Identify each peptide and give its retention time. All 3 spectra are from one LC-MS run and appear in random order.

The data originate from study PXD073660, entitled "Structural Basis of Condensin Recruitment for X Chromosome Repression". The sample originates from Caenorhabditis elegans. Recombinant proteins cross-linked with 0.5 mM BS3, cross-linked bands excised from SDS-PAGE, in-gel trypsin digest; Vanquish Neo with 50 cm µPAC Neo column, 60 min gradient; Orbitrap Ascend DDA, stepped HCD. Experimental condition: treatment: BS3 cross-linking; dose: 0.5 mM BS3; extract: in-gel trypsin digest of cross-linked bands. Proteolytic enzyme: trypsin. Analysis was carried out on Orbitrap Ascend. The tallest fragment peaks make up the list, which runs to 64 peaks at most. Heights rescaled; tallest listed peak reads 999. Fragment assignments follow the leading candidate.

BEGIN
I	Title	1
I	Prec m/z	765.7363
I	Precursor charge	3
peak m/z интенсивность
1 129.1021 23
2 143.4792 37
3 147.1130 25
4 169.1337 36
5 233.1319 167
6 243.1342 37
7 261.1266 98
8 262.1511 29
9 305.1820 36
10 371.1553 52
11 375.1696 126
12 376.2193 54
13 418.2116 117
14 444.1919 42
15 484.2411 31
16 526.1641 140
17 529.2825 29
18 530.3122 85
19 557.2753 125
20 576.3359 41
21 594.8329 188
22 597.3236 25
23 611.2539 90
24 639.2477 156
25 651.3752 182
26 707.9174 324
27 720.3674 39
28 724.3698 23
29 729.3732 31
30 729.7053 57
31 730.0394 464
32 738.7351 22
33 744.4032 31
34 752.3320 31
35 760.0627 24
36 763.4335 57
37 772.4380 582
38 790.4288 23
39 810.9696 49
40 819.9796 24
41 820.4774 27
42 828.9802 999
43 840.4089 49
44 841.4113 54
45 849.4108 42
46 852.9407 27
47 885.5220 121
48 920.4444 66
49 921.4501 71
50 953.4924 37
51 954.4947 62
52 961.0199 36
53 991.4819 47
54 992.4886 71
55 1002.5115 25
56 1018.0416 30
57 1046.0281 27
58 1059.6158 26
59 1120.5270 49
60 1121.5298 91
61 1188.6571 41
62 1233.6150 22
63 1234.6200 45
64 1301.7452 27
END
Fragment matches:
mz,ion
147.1130,y(1) +K
305.1820,y(3) +GT
376.2193,y(4) +A
576.3359,y(6) +TV
790.4288,y(8) +VD
1059.6158,y(10) +LR
530.3122,y(10)^2
1188.6571,y(11) +E
594.8329,y(11)^2
1301.7452,y(12) +L
651.3752,y(12)^2
707.9174,y(13)^2 +L
772.4380,y(14)^2 +E
828.9802,y(15)^2 +L
885.5220,y(16)^2 +L
961.0199,y(17)^2 +C(+47.98)
1018.0416,y(18)^2 +N
261.1266,b(2) +M(+15.99)I
375.1696,b(3) +N
526.1641,b(4) +C(+47.98)
639.2477,b(5) +L
752.3320,b(6) +L
129.1021,y(1)-18
763.4335,y(14)-18^2
819.9796,y(15)-18^2
233.1319,a(2)
611.2539,a(5)
744.4032,prec-64^3
760.0627,prec-17^3
243.1342,int(LE)
820.4774,y(15)-18^2 iso1
Likeliest peptide: M(+15.99)INC(+47.98)LLELLELRVDTVAGTK, probability 90%
RT: 69.4 min

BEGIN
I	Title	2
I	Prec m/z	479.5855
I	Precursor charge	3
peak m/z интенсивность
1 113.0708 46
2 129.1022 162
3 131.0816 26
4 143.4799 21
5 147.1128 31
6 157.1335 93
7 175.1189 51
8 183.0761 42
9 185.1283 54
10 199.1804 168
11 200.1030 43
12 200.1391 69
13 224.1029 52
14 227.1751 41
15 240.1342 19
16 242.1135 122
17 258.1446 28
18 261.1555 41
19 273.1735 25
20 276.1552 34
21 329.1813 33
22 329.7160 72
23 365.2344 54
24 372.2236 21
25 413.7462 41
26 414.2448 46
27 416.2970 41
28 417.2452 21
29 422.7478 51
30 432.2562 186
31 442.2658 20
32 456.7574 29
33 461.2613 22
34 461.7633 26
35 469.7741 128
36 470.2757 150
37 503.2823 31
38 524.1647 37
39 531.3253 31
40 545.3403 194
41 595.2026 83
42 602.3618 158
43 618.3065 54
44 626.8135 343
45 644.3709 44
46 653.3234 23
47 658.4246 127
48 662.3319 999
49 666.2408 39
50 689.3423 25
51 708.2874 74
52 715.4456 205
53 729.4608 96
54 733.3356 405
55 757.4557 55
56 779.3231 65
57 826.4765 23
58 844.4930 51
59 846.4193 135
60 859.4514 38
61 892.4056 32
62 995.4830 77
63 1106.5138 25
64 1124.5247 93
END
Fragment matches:
mz,ion
147.1128,y(1) +K
276.1552,y(2) +E
432.2562,y(3) +R
545.3403,y(4) +I
273.1735,y(4)^2
658.4246,y(5) +L
329.7160,y(5)^2
729.4608,y(6) +A
365.2344,y(6)^2
844.4930,y(7) +D
422.7478,y(7)^2
995.4830,y(8) +C(+47.98)
1124.5247,y(9) +E
626.8135,y(10)^2 +K
662.3319,y(11)^2 +A
185.1283,b(2) +IA
442.2658,b(4) +KE
708.2874,b(6) +C(+47.98)D
779.3231,b(7) +A
892.4056,b(8) +L
129.1022,y(1)-18
258.1446,y(2)-18
414.2448,y(3)-18
826.4765,y(7)-18
413.7462,y(7)-18^2
1106.5138,y(9)-18
618.3065,y(10)-17^2
653.3234,y(11)-18^2
157.1335,a(2)
199.1804,int(LI-28)
200.1391,int(AK)
227.1751,int(LI)
329.1813,int(AKE)
524.1647,int(KEC(+47.98)D)
Likeliest peptide: IAKEC(+47.98)DALIREK, probability 90%
RT: 23.3 min

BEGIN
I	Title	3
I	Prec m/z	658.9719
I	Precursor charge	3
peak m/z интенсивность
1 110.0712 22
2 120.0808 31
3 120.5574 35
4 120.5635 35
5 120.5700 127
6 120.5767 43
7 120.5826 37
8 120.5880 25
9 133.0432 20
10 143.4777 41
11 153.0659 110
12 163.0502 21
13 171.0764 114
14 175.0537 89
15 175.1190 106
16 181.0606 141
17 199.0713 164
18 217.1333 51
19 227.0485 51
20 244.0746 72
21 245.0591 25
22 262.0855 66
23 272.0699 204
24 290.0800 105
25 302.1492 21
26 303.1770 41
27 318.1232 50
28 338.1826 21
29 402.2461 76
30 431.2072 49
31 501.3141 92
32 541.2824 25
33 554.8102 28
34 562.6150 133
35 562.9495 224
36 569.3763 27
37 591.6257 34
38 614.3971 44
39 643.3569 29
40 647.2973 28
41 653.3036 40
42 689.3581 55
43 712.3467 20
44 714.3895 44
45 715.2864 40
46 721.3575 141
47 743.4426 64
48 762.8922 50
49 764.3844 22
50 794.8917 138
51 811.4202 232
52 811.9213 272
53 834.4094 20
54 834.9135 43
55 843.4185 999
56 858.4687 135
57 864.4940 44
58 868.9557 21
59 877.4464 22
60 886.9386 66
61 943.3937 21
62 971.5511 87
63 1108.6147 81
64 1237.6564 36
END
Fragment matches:
mz,ion
175.1190,y(1) +R
303.1770,y(2) +Q
402.2461,y(3) +V
501.3141,y(4) +V
614.3971,y(5) +I
743.4426,y(6) +E
858.4687,y(7) +D
971.5511,y(8) +L
1108.6147,y(9) +H
554.8102,y(9)^2
1237.6564,y(10) +E
721.3575,y(12)^2 +GM(+15.99)
794.8917,y(13)^2 +F
843.4185,y(14)^2 +P
562.6150,y(14)^3
886.9386,y(15)^2 +S
591.6257,y(15)^3
290.0800,b(2) +(+42.01)-C(+57.02)S
689.3581,y(12)-64^2
712.3467,y(12)-18^2
762.8922,y(13)-64^2
811.4202,y(14)-64^2
834.4094,y(14)-18^2
834.9135,y(14)-17^2
272.0699,b(2)-18
175.0537,a(1)
262.0855,a(2)
653.3036,prec-17^3
302.1492,int(PFG)
715.2864,int(PFGM(+15.99)EH)
110.0712,imm(H)
120.0808,imm(F)
133.0432,imm(C(cam))
562.9495,y(14)^3 iso1
811.9213,y(14)-64^2 iso1
Likeliest peptide: (+42.01)-C(+57.02)SPFGM(+15.99)EHLDEIVVQR, probability 90%
RT: 53.9 min